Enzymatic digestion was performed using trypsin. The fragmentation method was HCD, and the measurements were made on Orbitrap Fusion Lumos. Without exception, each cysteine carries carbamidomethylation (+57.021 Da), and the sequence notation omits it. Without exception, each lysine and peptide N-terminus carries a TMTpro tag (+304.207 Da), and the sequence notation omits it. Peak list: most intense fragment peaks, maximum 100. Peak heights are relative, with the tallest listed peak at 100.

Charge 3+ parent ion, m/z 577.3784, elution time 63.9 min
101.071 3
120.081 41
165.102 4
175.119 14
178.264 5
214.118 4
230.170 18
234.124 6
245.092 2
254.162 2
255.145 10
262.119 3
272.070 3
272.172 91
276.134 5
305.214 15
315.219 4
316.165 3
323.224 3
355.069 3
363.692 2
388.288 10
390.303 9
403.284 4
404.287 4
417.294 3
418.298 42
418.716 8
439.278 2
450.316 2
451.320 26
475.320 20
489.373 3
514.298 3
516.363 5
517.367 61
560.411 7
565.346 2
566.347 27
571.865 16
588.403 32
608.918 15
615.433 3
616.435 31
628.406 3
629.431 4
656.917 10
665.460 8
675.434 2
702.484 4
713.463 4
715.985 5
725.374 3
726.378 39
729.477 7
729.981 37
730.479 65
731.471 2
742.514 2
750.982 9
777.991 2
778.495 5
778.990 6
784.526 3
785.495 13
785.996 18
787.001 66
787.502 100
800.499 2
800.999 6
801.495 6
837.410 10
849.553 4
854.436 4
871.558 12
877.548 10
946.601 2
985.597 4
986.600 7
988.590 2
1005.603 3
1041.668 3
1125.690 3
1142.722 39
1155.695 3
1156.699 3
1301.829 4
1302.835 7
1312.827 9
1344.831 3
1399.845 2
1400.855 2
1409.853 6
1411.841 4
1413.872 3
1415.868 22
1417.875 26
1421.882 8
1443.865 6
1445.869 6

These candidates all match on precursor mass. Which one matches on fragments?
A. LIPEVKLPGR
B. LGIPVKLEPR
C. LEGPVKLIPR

It's B: LGIPVKLEPR. b and y ions matched in the spectrum: 6 for A, 16 for B and 8 for C.

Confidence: 0.99
Matched peaks: 175.119 = y1; 272.172 = y2; 514.298 = y4; 946.601 = y5; 1142.722 = y7; 571.865 = y7^2; 628.406 = y8^2; 1312.827 = y9; 656.917 = y9^2; 418.298 = b1; 475.320 = b2; 588.403 = b3; 784.526 = b5; 608.918 = b6^2; 665.460 = b7^2; 729.981 = b8^2; 254.162 = y2-H2O; 255.145 = y2-NH3; 1125.690 = y7-NH3; 390.303 = a1; 560.411 = a3; 629.431 = int(PVK); 675.434 = int(KLE); 742.514 = int(IPVK); 871.558 = int(PVKLE); 305.214 = whole tag
Apparently also in the isolation window: LVVNFQCDK (3+), giving 451.320 = y1; 517.367 = b2; 566.347 = y2; 616.435 = b3; 726.378 = y3; 730.479 = b4; 854.436 = y4; 877.548 = b5; 1005.603 = b6